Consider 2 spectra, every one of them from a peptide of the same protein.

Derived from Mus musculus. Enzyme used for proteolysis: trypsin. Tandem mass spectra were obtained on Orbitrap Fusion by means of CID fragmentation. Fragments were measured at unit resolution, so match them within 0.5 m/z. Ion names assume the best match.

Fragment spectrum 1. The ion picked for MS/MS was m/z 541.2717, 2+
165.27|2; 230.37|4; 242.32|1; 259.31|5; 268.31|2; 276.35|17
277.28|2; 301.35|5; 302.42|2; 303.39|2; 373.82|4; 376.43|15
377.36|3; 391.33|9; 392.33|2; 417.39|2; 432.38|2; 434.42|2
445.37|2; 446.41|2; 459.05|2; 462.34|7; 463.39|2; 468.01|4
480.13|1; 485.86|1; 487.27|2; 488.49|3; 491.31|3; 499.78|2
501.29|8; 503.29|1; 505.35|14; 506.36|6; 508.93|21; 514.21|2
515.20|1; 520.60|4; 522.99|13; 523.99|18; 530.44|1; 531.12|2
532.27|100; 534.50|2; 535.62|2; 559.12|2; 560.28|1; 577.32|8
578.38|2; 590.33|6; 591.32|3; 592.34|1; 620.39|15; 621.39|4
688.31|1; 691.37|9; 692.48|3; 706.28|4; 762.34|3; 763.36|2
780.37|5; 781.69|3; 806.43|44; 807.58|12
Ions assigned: 532.27 is precursor-18^2 | 806.43 is y5 | 276.35 is b2 | 376.43 is y1 | 620.39 is y3 | 505.35 is y2 | 807.58 is y5 iso1 | 691.37 is y4 | 391.33 is b3 | 577.32 is b5 | 462.34 is b4 | 506.36 is y2 iso1 | 259.31 is b2-17 | 706.28 is b6 | 621.39 is y3 iso1 | 692.48 is y4 iso1 | 377.36 is y1 iso1 | 445.37 is b4-17 | 463.39 is b4 iso1 | 578.38 is b5 iso1 | 392.33 is b3 iso1
Peptide candidates:
  FQDADEK(tmt) 99%

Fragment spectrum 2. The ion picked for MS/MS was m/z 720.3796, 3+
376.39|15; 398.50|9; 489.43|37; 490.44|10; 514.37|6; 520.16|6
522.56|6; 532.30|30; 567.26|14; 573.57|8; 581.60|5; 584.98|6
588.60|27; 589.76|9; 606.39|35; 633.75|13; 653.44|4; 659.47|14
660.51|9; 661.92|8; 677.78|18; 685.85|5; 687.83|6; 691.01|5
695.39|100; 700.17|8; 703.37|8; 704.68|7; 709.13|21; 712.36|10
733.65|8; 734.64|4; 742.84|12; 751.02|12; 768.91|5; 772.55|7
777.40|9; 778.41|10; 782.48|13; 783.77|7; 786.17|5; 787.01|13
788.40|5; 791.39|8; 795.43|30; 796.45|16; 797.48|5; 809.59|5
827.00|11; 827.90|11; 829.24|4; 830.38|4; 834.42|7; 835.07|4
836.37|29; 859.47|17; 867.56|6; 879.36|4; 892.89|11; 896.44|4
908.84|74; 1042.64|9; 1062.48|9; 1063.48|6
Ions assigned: 489.43 is y2 | 836.37 is b14^2 | 588.60 is y3 | 677.78 is y9^2 or b11-18^2 | 376.39 is y1 | 659.47 is y4 | 751.02 is b12^2 | 827.00 is b14-18^2 | 892.89 is b15^2 | 490.44 is y2 iso1 | 589.76 is y3 iso1 | 777.40 is b13-18^2 | 788.40 is b7-18
Peptide candidates:
  WGTFSNLWEHNQAVIK(tmt) 99%

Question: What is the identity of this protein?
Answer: Endothelin-converting enzyme 1 (Ece1, Q4PZA2).

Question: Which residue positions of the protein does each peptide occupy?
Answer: WGTFSNLWEHNQAVIK (145-160), FQDADEK (409-415).

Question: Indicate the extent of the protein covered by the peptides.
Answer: 23 of 769 residues (3%).